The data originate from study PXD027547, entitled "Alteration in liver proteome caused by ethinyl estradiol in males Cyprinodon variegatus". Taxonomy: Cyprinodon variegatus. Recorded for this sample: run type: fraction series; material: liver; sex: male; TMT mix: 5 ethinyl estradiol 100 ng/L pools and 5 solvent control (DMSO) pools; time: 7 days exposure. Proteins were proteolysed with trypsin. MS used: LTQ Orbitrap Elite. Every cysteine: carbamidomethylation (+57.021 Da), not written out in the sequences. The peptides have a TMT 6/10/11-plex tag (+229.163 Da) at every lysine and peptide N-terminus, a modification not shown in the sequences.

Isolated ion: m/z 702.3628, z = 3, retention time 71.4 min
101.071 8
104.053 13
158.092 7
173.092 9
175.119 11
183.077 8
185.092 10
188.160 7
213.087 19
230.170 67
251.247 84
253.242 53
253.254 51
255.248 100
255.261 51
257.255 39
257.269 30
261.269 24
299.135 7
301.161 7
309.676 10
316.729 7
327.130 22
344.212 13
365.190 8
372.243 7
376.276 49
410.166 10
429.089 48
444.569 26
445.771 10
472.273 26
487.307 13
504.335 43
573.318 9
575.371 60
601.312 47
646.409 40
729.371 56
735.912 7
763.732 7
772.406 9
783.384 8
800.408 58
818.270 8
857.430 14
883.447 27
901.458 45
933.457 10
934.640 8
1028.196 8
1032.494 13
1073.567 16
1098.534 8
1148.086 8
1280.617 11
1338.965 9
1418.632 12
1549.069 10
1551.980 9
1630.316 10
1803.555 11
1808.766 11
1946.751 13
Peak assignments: y1 at 376.28; y2 at 504.34; y3 at 575.37; y4 at 646.41; y8 at 1073.57; b1 at 344.21; b2 at 472.27; b3 at 601.31; b4 at 729.37; b5 at 800.41; b6 at 901.46; b7 at 1032.49; y2-NH3 at 487.31; b5-NH3 at 783.38; b6-H2O at 883.45; a3 at 573.32; internal PDN at 327.13; imm(Q) at 101.07; imm(M) at 104.05; intact tag at 230.17
First choice: NQEQATMPDNTAAQK, probability 0.99
Modified residues: only the fixed ones
Error: +1.9 ppm
Taxon: Cyprinodon variegatus
Neutral mass: 2104.067 Da
Residues whose order the peaks leave open: P8-T11